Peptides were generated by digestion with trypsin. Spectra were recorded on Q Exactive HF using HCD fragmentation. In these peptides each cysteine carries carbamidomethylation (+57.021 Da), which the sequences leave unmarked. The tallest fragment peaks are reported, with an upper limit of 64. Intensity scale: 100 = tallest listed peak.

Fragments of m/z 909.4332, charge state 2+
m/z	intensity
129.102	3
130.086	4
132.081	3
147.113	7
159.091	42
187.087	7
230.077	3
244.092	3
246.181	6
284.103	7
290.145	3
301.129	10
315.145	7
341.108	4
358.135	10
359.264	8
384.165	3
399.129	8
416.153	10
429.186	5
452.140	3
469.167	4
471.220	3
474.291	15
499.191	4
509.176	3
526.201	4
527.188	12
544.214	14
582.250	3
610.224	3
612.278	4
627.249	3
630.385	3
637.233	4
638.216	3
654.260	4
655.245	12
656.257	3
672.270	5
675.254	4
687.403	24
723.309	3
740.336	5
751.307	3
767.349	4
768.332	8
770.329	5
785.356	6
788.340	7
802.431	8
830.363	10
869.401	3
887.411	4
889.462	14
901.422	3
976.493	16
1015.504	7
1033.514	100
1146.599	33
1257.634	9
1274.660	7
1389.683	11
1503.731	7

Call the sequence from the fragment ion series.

For precursor m/z 909.4332 and charge 2+: neutral mass 1816.852 Da.

y series from the C-terminal end, starting value H2O + H+ (19.018):
y1 147.113: +128.095 = K
y2 246.181: +99.068 = V
y3 359.264: +113.083 = L/I
y4 474.291: +115.027 = D
y ion 630.385: +156.094 = a mass that would fit R, or G + V
y ion 687.403: +57.018 = G
y ion 802.431: +115.028 = D
y ion 889.462: +87.031 = S
y ion 976.493: +87.031 = S
y ion 1033.514: +57.021 = G
y ion 1146.599: +113.085 = L/I
y ion 1274.660: +128.061 = Q
y ion 1389.683: +115.023 = D
y ion 1503.731: +114.048 = N
Final y -> MH+: 314.13 = a mass that would fit Q + W

Starting from a proton (1.007), the b series reads from the N-terminus:
b ion 315.145: +314.138 = a mass that would fit Q + W
b ion 429.186: +114.041 = N
b ion 544.214: +115.028 = D
b ion 672.270: +128.056 = Q
b ion 785.356: +113.086 = L/I

Sequence with mass gaps: (314.138 Da)NDQLGSSDG(156.094 Da)DLVK. L is written for L/I.

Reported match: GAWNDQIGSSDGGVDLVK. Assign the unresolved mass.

314.138 = GAW (calculated 314.138)
156.094 = GV (calculated 156.090)
Calculated mass 1816.859 Da; observed 1816.852 Da.

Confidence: 99%
Fragment ions: {"1033.514": "y11+", "159.091": "imm. W", "1146.599": "y12+", "687.403": "y7+", "976.493": "y10+", "474.291": "y4+", "544.214": "b5+", "889.462": "y9+", "655.245": "b6-NH3+", "527.188": "b5-NH3+", "1389.683": "y14+", "358.135": "int NDQ", "416.153": "int WND", "301.129": "int WN", "1257.634": "y13-NH3+", "768.332": "b7-NH3+", "802.431": "y8+", "359.264": "y3+", "315.145": "b3+", "147.113": "y1+", "1274.660": "y13+", "1503.731": "y15+", "1015.504": "y11-H2O+", "785.356": "b7+", "246.181": "y2+", "672.270": "b6+", "429.186": "b4+", "526.201": "b5-H2O+", "654.260": "b6-H2O+", "767.349": "b7-H2O+", "130.086": "y1-NH3+", "630.385": "y6+", "244.092": "int DQ", "471.220": "int NDQI", "129.102": "y1-H2O+", "230.077": "int ND"}